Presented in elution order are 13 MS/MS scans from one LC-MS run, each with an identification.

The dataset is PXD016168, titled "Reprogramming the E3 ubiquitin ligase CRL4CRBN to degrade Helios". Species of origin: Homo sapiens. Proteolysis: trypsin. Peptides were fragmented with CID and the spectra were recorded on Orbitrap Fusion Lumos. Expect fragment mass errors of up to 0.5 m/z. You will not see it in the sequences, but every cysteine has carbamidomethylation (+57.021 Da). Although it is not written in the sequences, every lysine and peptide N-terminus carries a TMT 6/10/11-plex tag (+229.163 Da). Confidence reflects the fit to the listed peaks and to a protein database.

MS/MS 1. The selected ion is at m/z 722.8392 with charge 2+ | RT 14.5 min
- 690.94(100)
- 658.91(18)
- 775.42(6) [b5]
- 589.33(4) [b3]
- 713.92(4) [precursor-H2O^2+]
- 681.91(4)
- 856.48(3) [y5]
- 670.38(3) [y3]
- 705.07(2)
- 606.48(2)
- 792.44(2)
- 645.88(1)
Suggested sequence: DEDADM[+15.9949]M[+15.9949]K [90%]
Modified residues: oxidation on M6 and oxidation on M7; Molecular formula: C52[13C]8H99N11[15N]2O23S2; Precursor mass error: +0.8 ppm; Protein match: Splicing factor C9orf78 (C9orf78, Q9NZ63); Species: Homo sapiens

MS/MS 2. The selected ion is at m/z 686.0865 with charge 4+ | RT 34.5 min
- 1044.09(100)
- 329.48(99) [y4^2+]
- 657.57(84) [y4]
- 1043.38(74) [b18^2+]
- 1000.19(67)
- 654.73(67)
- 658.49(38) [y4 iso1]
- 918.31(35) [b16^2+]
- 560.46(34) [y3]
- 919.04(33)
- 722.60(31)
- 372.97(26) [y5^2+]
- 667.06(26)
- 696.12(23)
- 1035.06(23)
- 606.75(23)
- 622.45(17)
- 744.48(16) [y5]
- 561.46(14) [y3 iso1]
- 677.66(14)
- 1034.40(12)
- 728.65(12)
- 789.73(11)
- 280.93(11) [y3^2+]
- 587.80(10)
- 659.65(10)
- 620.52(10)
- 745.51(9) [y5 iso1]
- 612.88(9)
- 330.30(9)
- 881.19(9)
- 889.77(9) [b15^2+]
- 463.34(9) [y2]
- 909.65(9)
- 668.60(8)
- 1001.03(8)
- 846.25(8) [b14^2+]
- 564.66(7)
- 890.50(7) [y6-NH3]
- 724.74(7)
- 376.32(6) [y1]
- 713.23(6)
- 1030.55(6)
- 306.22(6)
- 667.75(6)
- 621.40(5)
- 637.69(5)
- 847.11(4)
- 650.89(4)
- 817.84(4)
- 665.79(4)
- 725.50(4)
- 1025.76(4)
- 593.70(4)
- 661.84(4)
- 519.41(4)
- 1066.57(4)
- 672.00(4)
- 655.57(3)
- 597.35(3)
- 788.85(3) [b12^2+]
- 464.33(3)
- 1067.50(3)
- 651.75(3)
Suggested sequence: HPVYHPEEGGDEGGSGYSPPSK [99%]
Modified residues: only the fixed ones; Molecular formula: C115[13C]8H179N29[15N]2O40; Precursor mass error: +1.2 ppm; Protein match: Centrosomal protein of 152 kDa (CEP152, O94986); Species: Homo sapiens

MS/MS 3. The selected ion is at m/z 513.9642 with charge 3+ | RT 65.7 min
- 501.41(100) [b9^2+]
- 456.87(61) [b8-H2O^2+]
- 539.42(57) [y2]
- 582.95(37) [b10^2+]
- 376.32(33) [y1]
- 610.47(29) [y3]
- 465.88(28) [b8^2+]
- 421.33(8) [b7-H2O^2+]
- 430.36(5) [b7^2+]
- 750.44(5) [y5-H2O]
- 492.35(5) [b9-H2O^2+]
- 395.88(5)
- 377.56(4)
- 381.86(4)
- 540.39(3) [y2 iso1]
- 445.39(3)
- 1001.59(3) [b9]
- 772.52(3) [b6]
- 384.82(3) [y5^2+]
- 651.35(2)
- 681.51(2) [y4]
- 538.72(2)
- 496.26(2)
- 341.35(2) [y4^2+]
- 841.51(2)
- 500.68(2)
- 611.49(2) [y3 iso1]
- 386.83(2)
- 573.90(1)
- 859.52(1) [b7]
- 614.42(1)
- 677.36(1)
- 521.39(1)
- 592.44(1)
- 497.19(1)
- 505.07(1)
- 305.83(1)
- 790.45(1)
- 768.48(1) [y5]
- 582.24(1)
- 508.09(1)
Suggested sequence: LAEASASAAYK [99%]
Modified residues: only the fixed ones; Molecular formula: C63[13C]8H116N14[15N]2O21; Precursor mass error: -0.2 ppm; Protein match: Msx2-interacting protein (SPEN, Q96T58); Species: Homo sapiens

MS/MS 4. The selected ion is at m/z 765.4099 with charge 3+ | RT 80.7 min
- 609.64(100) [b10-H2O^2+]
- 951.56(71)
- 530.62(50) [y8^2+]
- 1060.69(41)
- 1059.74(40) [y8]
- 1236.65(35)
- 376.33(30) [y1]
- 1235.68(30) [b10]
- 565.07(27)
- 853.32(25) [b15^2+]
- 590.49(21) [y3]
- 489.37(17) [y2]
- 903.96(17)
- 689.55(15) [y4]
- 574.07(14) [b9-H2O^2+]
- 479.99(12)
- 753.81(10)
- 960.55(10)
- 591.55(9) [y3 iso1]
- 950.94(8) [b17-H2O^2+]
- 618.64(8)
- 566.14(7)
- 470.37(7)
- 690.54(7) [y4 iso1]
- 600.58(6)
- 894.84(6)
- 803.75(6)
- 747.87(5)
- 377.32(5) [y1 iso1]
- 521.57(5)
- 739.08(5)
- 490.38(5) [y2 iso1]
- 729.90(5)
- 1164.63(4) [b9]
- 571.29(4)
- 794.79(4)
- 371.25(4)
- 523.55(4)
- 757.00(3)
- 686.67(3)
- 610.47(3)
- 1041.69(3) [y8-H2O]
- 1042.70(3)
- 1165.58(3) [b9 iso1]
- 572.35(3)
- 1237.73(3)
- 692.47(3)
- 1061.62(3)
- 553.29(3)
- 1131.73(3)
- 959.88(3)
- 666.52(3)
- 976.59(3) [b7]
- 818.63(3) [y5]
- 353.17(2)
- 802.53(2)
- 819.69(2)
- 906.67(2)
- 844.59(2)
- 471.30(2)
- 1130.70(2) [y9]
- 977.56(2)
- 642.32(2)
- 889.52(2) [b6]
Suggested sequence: DLSQESSSTAPGSEVTIK [99%]
Modified residues: only the fixed ones; Molecular formula: C91[13C]8H166N22[15N]2O37; Precursor mass error: +1.0 ppm; Protein match: Nuclear receptor coactivator 2 (NCOA2, Q15596); Species: Homo sapiens

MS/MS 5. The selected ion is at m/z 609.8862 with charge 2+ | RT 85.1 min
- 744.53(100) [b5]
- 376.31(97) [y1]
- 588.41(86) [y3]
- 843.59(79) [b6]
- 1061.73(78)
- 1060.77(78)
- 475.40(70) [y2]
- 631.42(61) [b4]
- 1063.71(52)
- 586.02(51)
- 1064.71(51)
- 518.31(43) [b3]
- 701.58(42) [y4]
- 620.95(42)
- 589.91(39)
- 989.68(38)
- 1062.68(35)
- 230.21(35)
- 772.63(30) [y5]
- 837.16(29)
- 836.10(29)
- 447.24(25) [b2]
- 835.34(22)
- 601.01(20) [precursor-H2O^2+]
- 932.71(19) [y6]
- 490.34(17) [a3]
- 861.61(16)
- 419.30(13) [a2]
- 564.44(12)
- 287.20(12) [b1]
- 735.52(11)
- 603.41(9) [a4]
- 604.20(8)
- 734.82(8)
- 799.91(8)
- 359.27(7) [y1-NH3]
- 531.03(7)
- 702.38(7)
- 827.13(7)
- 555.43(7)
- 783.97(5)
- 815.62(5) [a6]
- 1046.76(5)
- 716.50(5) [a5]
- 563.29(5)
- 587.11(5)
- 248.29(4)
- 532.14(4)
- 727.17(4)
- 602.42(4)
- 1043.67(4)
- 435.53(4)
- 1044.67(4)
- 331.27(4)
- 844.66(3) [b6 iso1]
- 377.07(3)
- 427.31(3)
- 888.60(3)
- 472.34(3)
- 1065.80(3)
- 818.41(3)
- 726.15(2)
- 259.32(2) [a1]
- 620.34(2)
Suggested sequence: GCALLVK [99%]
Modified residues: only the fixed ones; Molecular formula: C49[13C]8H101N11[15N]2O13S; Precursor mass error: +0.6 ppm; Protein match: Mitogen-activated protein kinase kinase kinase kinase 1 (MAP4K1, Q92918); Species: Homo sapiens

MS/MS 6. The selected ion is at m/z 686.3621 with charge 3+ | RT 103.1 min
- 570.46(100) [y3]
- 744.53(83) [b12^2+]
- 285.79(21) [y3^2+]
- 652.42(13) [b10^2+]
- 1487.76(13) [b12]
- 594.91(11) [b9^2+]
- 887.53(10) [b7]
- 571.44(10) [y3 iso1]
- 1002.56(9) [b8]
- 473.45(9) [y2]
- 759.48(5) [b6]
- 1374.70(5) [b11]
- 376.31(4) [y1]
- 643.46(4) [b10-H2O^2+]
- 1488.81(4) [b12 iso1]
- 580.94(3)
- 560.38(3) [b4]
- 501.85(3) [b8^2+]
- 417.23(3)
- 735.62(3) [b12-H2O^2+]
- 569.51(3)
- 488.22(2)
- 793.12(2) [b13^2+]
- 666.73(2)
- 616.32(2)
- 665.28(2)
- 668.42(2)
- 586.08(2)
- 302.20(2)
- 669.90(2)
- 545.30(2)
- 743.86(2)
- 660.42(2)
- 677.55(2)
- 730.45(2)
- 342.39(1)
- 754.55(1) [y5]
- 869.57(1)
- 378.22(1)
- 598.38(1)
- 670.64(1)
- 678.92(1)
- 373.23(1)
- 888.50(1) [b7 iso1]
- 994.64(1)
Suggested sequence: SGGEQAQDWDALPPK [99%]
Modified residues: only the fixed ones; Molecular formula: C85[13C]8H143N21[15N]2O29; Precursor mass error: +0.7 ppm; Protein match: Ribosomal RNA small subunit methyltransferase NEP1 (EMG1, Q92979); Species: Homo sapiens

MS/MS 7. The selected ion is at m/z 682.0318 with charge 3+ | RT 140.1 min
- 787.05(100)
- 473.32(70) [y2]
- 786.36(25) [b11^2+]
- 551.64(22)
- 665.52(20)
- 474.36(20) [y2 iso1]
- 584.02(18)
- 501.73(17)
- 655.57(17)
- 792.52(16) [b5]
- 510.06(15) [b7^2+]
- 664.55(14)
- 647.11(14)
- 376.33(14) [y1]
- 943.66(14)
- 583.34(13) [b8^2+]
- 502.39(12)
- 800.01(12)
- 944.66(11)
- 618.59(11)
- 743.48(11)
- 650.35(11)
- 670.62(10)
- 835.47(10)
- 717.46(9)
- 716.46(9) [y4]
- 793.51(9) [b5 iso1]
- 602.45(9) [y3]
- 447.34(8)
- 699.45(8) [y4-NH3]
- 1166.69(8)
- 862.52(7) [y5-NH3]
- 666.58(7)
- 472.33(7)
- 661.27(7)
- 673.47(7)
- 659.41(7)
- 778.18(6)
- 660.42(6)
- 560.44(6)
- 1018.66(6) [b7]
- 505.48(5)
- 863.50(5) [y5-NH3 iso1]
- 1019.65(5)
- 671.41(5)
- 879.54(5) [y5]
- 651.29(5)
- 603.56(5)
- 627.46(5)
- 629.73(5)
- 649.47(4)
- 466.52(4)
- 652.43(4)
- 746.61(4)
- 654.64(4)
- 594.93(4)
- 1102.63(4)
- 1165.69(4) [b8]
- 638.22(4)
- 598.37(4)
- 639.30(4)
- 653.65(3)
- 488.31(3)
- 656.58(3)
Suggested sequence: FTTVNPEFYNEPK [99%]
Modified residues: only the fixed ones; Molecular formula: C90[13C]8H144N18[15N]2O27; Precursor mass error: +0.8 ppm; Protein match: 5'-3' DNA helicase ZGRF1 (ZGRF1, Q86YA3); Species: Homo sapiens

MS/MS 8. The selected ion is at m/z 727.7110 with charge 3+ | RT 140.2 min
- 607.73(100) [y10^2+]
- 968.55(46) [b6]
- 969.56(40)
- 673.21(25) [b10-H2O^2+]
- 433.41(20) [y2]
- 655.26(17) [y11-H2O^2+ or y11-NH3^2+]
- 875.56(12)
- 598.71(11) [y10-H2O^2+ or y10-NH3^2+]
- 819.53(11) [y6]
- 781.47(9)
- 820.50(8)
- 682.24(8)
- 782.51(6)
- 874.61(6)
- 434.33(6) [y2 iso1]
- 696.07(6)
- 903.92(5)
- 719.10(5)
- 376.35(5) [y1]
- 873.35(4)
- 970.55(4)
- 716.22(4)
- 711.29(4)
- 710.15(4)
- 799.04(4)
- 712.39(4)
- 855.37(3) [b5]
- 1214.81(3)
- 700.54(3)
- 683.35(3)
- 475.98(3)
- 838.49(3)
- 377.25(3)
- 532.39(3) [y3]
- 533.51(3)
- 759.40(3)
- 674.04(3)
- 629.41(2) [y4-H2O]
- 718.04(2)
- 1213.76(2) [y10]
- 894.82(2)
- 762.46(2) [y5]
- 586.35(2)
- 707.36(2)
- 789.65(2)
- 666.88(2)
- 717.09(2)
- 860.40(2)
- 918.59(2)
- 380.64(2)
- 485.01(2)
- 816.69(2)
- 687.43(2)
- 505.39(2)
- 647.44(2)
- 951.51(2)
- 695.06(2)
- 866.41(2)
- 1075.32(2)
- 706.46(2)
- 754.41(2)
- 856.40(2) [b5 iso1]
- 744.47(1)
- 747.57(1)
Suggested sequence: DYMDTLPPTVGDDVGK [99%]
Modified residues: only the fixed ones; Molecular formula: C90[13C]8H155N19[15N]2O32S; Precursor mass error: +1.6 ppm; Protein match: Cleavage and polyadenylation specificity factor subunit 6 (CPSF6, Q16630); Species: Homo sapiens

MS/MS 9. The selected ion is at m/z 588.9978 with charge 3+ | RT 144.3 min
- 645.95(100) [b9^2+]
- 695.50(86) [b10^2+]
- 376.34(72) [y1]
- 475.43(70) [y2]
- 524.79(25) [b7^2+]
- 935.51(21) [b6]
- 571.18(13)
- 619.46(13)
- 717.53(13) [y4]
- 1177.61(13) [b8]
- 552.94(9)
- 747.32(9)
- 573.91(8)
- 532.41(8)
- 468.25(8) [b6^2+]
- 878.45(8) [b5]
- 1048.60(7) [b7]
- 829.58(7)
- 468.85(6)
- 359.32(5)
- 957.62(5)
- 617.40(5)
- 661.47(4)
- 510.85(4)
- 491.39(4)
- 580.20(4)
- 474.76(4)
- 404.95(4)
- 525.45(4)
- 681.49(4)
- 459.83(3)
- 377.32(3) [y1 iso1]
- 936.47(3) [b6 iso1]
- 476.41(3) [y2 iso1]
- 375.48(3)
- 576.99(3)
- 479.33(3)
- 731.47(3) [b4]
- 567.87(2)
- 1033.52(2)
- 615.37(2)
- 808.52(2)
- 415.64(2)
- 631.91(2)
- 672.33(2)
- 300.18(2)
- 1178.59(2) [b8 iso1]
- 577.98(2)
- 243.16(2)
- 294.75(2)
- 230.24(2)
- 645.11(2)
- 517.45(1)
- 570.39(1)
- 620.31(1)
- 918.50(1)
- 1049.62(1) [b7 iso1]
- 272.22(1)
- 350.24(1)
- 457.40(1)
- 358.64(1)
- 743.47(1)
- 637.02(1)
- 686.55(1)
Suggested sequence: EEQDFGIEIVK [99%]
Modified residues: only the fixed ones; Molecular formula: C74[13C]8H131N15[15N]2O25; Precursor mass error: +0.3 ppm; Protein match: Protein cereblon (CRBN, Q96SW2); Species: Homo sapiens

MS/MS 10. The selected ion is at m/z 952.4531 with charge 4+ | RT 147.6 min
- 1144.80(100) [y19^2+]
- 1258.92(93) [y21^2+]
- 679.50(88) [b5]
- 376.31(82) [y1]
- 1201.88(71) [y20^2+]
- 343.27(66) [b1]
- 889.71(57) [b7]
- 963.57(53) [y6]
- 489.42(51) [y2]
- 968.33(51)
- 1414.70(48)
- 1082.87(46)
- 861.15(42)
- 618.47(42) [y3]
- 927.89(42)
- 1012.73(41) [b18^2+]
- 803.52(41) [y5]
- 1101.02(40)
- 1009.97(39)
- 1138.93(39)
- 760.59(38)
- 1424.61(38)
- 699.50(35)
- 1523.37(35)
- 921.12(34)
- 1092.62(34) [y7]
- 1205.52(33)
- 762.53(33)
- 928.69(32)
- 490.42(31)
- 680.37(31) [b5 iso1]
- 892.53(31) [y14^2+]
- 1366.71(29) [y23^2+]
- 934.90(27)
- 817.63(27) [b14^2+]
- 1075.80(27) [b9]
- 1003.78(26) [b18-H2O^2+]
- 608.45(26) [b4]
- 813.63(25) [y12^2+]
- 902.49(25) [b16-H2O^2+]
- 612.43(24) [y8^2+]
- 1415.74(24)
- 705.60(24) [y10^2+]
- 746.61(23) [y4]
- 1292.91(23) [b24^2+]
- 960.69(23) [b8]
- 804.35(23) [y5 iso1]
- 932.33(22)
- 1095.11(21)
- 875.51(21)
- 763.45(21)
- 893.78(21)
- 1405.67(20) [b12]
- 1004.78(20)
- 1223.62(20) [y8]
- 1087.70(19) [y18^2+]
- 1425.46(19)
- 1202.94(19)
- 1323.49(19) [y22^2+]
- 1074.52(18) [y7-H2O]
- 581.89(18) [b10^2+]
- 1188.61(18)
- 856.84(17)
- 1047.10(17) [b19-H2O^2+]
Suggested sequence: LPPAAPIADSENNNSTMASASEGEMECGQELK [99%]
Modified residues: only the fixed ones; Molecular formula: C151[13C]8H258N40[15N]2O59S3; Precursor mass error: -0.5 ppm; Protein match: E3 ubiquitin-protein ligase RNF213 (RNF213, Q63HN8); Species: Homo sapiens

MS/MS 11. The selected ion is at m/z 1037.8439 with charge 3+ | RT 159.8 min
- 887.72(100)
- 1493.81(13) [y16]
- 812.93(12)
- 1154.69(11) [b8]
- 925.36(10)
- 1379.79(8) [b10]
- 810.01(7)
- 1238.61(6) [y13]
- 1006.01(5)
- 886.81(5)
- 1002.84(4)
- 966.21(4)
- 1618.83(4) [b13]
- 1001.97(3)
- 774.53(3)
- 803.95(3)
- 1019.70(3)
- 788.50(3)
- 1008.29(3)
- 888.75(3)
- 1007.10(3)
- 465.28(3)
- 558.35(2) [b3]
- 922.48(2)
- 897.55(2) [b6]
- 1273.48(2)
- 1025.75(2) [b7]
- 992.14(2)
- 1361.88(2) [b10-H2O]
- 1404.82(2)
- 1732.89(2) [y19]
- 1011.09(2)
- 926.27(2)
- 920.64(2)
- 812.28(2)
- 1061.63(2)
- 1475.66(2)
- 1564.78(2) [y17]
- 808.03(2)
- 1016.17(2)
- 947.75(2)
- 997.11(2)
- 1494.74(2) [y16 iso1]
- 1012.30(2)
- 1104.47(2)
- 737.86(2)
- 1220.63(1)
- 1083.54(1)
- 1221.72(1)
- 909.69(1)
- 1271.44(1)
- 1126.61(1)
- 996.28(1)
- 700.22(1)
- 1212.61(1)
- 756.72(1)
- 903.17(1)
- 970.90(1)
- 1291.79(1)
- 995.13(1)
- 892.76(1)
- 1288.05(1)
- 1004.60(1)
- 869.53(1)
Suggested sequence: EAQPELQEPQPAAPGTPGGFSEVM[+15.9949]GSALA [90%]
Modified residues: oxidation on M24; Molecular formula: C132[13C]4H212N33[15N]O47S; Precursor mass error: +0.9 ppm; Protein match: tRNA-dihydrouridine(16/17) synthase [NAD(P)(+)]-like (DUS1L, Q6P1R4); Species: Homo sapiens

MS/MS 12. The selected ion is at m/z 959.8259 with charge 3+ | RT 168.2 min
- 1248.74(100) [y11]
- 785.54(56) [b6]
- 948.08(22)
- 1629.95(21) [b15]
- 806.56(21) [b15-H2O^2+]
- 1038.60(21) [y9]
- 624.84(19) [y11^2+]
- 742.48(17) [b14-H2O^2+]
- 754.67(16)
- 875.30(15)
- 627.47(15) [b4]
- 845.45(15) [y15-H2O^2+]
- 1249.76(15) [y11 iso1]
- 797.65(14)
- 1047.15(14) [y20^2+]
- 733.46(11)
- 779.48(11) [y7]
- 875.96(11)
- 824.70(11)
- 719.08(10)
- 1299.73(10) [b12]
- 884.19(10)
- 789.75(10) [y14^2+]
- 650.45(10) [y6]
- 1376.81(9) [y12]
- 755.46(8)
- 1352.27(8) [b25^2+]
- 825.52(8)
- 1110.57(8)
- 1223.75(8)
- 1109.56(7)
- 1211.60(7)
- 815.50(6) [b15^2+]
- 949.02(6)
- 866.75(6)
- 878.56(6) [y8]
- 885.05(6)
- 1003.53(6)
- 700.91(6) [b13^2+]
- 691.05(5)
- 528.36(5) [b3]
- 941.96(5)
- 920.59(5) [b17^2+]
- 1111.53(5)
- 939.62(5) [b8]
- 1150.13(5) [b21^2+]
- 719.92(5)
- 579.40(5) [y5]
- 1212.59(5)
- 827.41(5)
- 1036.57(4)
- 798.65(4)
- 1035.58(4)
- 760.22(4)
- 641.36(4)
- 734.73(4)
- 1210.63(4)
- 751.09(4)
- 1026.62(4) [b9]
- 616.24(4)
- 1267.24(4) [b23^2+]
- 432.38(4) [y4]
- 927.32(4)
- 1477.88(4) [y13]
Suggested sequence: GQIVGTPGSSGETTQPICVEAFSGLR [99%]
Modified residues: only the fixed ones; Molecular formula: C120[13C]4H202N33[15N]O42S; Precursor mass error: +0.6 ppm; Protein match: Protein MCM10 homolog (MCM10, Q7L590); Species: Homo sapiens

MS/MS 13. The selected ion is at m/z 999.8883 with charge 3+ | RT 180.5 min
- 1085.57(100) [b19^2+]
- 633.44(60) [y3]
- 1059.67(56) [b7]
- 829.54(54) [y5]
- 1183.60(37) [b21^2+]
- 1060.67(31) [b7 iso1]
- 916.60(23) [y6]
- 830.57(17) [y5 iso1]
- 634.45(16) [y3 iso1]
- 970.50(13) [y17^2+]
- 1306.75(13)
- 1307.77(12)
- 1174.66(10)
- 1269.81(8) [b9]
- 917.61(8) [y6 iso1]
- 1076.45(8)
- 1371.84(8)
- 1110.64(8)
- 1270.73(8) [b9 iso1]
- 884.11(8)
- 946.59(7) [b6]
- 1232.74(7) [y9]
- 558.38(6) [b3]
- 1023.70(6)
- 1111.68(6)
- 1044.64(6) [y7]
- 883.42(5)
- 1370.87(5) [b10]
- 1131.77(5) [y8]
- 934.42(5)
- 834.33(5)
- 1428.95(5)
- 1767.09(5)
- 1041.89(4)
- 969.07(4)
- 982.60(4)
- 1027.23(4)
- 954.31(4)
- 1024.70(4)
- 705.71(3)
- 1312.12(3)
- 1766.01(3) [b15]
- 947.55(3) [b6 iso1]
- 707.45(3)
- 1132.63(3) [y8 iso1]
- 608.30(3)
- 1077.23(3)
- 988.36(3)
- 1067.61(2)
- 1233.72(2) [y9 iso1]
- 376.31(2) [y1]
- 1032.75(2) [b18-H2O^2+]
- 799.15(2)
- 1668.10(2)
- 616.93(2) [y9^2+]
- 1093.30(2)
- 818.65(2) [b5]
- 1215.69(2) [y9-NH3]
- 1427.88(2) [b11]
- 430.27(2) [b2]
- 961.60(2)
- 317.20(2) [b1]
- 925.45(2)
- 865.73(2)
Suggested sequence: SIQPYQIPITGPAAVTSQSPVPCK [99%]
Modified residues: only the fixed ones; Molecular formula: C129[13C]8H223N31[15N]2O39S; Precursor mass error: +0.7 ppm; Protein match: Regulator of MON1-CCZ1 complex (RMC1, Q96DM3); Species: Homo sapiens